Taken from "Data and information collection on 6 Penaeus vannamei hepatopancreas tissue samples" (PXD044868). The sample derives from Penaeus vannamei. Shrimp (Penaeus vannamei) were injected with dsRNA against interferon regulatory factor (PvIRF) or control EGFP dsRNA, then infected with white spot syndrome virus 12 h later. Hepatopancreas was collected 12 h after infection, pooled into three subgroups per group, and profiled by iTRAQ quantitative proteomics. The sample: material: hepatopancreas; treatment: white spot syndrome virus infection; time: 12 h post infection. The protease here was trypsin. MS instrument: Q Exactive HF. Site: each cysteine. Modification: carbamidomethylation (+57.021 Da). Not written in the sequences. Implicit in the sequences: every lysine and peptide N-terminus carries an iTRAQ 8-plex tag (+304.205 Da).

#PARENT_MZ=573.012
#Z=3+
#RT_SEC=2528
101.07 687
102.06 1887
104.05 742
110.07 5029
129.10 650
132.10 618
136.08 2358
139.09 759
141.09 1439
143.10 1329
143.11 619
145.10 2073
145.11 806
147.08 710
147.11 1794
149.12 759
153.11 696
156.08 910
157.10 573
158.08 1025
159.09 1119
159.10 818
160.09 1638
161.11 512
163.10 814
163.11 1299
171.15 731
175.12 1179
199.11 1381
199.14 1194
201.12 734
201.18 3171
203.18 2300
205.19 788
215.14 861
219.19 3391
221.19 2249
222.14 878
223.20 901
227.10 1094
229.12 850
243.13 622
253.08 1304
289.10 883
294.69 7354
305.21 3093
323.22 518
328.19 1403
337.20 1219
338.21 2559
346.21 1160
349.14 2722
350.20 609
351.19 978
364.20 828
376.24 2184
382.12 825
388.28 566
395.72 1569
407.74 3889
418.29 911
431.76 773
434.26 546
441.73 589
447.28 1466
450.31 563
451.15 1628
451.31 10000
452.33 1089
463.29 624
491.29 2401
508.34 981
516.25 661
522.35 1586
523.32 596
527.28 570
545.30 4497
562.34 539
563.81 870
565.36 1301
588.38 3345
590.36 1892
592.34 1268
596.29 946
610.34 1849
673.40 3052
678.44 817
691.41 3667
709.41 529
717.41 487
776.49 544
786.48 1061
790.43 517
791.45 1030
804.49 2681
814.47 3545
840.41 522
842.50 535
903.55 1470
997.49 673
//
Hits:
1. WVTLVPEHK | secure, 99%
Mods: only the fixed ones
Calculated monoisotopic mass: 1716.0184 Da
Intensity explained: 36%
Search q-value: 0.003
From protein: Prolyl endopeptidase (C7M84_022428, A0A423U6S1)
Location: 369-377
Fragment ions: immonium E 102.06, immonium H 110.07, immonium W 159.09, y2^2+ 294.69, y3-H2O^2+ 350.20, y4^2+ 407.74, y1 451.31, b1 491.29, y2 588.38, b2 590.36, b3-H2O 673.40, b3 691.41, y3 717.41, a4 776.49, b4-H2O 786.48, b4 804.49, y4 814.47, b5 903.55